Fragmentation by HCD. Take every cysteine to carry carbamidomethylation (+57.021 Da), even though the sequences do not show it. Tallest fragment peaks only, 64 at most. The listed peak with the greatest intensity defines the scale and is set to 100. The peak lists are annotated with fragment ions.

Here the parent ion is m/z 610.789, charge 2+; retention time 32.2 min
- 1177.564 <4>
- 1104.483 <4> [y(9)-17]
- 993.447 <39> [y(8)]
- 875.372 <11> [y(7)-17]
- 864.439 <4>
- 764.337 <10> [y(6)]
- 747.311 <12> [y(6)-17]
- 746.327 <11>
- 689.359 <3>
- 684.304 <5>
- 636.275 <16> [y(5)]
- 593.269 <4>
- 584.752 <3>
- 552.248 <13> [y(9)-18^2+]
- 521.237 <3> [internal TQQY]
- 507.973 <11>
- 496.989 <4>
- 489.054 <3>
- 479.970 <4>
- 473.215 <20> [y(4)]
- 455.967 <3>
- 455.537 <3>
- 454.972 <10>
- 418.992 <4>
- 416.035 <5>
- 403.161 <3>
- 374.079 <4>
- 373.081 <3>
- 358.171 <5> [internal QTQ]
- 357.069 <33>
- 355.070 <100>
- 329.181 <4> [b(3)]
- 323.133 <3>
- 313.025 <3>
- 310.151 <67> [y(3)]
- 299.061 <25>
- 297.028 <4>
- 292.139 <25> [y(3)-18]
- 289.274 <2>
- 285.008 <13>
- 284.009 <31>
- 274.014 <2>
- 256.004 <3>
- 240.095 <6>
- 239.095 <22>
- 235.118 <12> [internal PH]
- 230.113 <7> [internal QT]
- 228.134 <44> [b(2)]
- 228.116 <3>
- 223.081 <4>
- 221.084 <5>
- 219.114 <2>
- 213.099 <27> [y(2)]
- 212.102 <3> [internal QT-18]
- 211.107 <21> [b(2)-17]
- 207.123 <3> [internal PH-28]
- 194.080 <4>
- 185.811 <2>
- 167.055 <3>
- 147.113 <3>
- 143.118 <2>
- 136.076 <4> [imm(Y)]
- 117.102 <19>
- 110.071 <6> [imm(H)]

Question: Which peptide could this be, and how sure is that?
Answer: VQTQQYYPHG
Match confidence: near certain

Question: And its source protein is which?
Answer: Protein transport protein Sec31A (SEC31A, O94979), residues 826 to 835.